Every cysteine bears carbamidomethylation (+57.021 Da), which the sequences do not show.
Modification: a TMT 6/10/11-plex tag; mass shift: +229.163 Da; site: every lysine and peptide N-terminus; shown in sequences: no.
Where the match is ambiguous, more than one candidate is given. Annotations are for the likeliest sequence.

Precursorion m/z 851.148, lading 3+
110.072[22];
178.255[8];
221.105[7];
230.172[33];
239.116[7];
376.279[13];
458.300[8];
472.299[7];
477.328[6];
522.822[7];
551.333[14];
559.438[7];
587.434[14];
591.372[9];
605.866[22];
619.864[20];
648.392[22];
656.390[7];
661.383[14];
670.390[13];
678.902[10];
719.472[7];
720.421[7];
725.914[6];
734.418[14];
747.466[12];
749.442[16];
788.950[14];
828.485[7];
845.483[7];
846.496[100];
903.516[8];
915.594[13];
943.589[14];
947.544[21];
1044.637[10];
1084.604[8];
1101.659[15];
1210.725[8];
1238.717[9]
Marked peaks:
376.28: y(1)+
477.33: y(2)+
591.37: y(4)+
648.39: y(5)+
749.44: y(6)+
846.50: y(7)+
947.54: y(8)+
1084.60: y(9)+
587.43: b(1)+
747.47: b(2)+
943.59: b(4)+
472.30: b(4)++
1044.64: b(5)+
522.82: b(5)++
1101.66: b(6)+
551.33: b(6)++
1238.72: b(7)+
619.86: b(7)++
670.39: b(8)++
734.42: b(9)++
828.49: y(7)-H2O+
661.38: b(8)-H2O++
559.44: a(1)+
719.47: a(2)+
915.59: a(4)+
1210.73: a(7)+
221.11: internal HT-H2O
239.12: internal HT
110.07: imm(H)
230.17: cleaved tag
Matches:
  KCPVTGHTQHTPTGGGTK (prob. 99%)
Mods: only the fixed ones | Calculated mass: 2550.3945 Da | Backbone bonds with an ion: 15 of 17 | Organism: Desulfitobacterium hafniense | Measured neutral mass: 2550.422 Da | Order taken from the database: P3-V4

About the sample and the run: Sample organism: Desulfitobacterium hafniense DCB-2. The sample: strain: DCB-2; material: cells; extract: OFF-Gel peptide fraction; fraction: 12. Digestion protease: trypsin. For these measurements the instrument was Orbitrap Fusion Lumos and fragmentation was done by HCD.